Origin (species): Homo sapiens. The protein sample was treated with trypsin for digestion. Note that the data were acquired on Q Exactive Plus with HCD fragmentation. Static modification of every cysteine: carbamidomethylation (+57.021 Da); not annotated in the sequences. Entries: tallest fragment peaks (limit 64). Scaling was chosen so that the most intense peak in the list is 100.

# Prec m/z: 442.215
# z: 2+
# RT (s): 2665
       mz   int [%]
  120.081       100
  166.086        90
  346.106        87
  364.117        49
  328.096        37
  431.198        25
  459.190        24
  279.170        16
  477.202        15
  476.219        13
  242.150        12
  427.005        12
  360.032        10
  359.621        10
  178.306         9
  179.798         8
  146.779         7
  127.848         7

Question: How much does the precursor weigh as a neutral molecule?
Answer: Result 882.415 Da; calc: (m/z − 1.00728) × 2.

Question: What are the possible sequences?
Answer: ESM(ox)IQLF 99%

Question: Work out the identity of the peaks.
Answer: 166.086 -> y1; 279.170 -> y2; 364.117 -> b3; 477.202 -> b4; 346.106 -> b3-H2O; 459.190 -> b4-H2O; 242.150 -> int. IQ; 476.219 -> int. SM(ox)IQ; 120.081 -> F immonium

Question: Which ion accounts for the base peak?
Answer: The ion at m/z 120.081 is F immonium, corresponding to the immonium ion of phenylalanine.

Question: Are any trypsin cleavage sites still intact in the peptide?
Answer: No, none.

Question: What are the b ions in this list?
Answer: b3 and b4.

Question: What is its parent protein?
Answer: Adenylosuccinate synthetase isozyme 2 (ADSS2, P30520), residues 450 to 456; number of other genes with the same peptide: 1.